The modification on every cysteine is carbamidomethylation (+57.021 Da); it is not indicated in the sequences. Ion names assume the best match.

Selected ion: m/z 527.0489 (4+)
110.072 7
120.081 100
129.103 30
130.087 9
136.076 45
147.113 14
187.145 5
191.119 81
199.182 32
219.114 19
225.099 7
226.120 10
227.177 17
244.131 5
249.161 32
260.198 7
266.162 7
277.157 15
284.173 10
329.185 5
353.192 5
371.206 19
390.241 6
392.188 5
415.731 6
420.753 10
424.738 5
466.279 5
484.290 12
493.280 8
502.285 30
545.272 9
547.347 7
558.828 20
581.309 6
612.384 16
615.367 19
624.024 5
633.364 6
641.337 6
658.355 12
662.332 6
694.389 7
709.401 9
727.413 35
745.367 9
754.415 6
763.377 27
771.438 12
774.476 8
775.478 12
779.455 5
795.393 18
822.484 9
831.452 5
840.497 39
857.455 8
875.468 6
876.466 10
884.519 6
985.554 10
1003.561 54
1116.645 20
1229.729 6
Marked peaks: 110.072 (immonium H), 120.081 (immonium F), 129.103 (y1-H2O), 130.087 (y1-NH3), 136.076 (immonium Y), 147.113 (y1), 191.119 (a2), 199.182 (LI-CO internal), 219.114 (b2), 225.099 (SH internal), 227.177 (LI internal), 244.131 (DK internal), 249.161 (IY-CO internal), 266.162 (y2-H2O), 277.157 (IY internal), 284.173 (y2), 329.185 (NTL internal), 353.192 (y3-H2O), 371.206 (y3), 390.241 (IIY internal), 420.753 (y7 2+), 466.279 (y4-H2O), 484.290 (y4), 493.280 (y8-H2O 2+), 502.285 (y8 2+), 558.828 (y9 2+), 612.384 (y5), 615.367 (y10 2+), 662.332 (b6), 709.401 (y6-H2O), 727.413 (y6), 745.367 (b7-H2O), 763.377 (b7), 779.455 (y13 2+), 822.484 (y7-H2O), 840.497 (y7), 876.466 (b8), 985.554 (y8-H2O), 1003.561 (y8), 1116.645 (y9), 1229.729 (y10)
Proposed peptide: AFSNKNTLIIYLDKISHK - 0.99
PTMs: none
Chemical formula: C97H157N25O27
Monoisotopic mass: 2104.1681 Da
Precursor error: -0.7 ppm
Cleavages seen: 14 of 17
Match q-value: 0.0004
Source protein: Complement C3 (C3, A0A6J2C6Z1)
Protein's organism: Zalophus californianus
Observed mass: 2104.166 Da

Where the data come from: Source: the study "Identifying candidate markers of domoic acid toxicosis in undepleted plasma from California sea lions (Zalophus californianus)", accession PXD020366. Source species: Zalophus californianus. Re-analysis of undepleted plasma from California sea lions with or without chronic domoic acid toxicosis, to find candidate protein markers of the disease. 31 plasma samples (14 with toxicosis, 17 without) were analysed in randomized order by label-free shotgun proteomics, with a pooled sample as technical replicate. Recorded for this sample: material: plasma, undepleted. Proteolysis: trypsin. Mass spectrometer: Orbitrap Fusion Lumos.